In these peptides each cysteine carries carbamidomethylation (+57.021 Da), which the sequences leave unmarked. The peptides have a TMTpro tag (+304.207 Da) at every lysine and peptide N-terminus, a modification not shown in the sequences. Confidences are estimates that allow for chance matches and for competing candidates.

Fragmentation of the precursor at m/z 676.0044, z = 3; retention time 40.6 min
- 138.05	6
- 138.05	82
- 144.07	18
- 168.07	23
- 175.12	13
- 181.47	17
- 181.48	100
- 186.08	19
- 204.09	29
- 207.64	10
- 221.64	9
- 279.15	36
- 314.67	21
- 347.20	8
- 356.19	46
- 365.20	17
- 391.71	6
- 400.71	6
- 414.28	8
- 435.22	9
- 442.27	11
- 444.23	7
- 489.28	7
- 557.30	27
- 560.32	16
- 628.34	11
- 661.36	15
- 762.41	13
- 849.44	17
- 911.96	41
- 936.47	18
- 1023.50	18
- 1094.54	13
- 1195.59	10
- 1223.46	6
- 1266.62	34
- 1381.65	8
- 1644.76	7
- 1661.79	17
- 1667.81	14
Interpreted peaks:
175.12: y1
347.20: y3
489.28: y5
560.32: y6
661.36: y7
762.41: y8
849.44: y9
936.47: y10
1023.50: y11
1094.54: y12
1195.59: y13
1266.62: y14
1381.65: y15
442.27: b1
221.64: b1²⁺
557.30: b2
279.15: b2²⁺
628.34: b3
314.67: b3²⁺
365.20: b4²⁺
400.71: b5²⁺
444.23: b6²⁺
356.19: b4-H2O²⁺
391.71: b5-H2O²⁺
435.22: b6-H2O²⁺
414.28: a1
138.05: oxonium HexNAc fragment
144.07: oxonium HexNAc fragment
168.07: oxonium HexNAc-2H2O
186.08: oxonium HexNAc-H2O
204.09: oxonium HexNAc
911.96: Y0²⁺
Best hit: HDATASSSTTAAATAR, carrying O-linked sugar of composition HexNAc1 (+203.079 Da) at an undetermined site, probability 0.90
Neutral mass: 2024.991 Da

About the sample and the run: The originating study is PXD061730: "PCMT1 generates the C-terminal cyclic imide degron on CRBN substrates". Species in the dataset: Homo sapiens and Mus musculus. Recorded for this sample: run type: fraction series; material: hippocampus; tmt channels: wild type and Crbn knockout mice (4 each); fraction: 10. Digestion of the proteins employed trypsin. Fragment spectra were generated by HCD and measured on Orbitrap Eclipse.